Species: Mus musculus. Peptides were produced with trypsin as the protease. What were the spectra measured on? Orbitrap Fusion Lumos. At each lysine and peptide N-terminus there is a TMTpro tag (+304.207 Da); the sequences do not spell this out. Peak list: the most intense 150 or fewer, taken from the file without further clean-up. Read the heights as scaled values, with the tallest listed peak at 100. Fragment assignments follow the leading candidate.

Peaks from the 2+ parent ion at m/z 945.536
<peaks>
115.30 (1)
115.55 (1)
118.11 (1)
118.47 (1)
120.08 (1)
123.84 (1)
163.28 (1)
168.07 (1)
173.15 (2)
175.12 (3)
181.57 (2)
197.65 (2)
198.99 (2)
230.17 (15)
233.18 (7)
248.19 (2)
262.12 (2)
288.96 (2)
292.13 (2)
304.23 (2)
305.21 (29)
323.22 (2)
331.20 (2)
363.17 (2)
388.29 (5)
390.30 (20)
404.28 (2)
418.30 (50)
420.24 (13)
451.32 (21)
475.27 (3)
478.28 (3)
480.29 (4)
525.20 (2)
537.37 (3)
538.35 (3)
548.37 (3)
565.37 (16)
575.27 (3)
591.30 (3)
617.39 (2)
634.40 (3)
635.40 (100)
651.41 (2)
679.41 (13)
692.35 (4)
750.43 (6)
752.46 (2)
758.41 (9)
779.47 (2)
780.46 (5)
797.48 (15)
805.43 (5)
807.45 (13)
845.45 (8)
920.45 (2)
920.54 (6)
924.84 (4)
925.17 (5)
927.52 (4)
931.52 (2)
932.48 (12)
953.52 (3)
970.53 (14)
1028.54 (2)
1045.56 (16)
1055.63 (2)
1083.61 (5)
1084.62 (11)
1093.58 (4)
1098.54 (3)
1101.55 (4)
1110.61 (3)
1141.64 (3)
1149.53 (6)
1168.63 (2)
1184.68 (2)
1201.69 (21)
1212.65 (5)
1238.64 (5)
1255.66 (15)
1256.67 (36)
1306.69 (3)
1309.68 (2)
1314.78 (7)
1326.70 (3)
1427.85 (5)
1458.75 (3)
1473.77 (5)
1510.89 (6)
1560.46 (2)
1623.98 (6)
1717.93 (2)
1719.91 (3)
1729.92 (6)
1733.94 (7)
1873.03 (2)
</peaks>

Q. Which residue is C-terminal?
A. It is lysine (K).

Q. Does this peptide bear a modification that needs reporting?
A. Yes, oxidation to kynurenine on W5.

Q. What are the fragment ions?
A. 120.08: immonium F, 262.12: internal FN, 292.13: internal TW[Trp->Kynurenin], 305.21: cleaved tag, 363.17: internal FNT, 390.30: a1, 418.30: b1, 451.32: y1, 537.37: a2, 538.35: y2, 565.37: b2, 617.39: y3-H2O, 635.40: y3, 651.41: a3, 679.41: b3, 750.43: y4, 752.46: a4, 780.46: b4, 807.45: y5, 920.54: y6, 970.53: b5, 1055.63: a6, 1083.61: b6, 1093.58: y7-NH3, 1110.61: y7, 1238.64: b8-NH3, 1255.66: b8

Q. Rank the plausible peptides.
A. IFNTW[Trp->Kynurenin]LGDPSK (90%)

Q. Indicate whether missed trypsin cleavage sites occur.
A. No site was missed.

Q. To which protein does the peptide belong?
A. 4-aminobutyrate aminotransferase, mitochondrial (Abat, P61922), residues 378 to 388.

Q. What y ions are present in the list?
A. y1, y2, y3, y4, y5, y6 and y7.

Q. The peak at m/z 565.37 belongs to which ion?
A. Ion b2 is the peak at m/z 565.37: the first 2 residues (IF), charge 1+.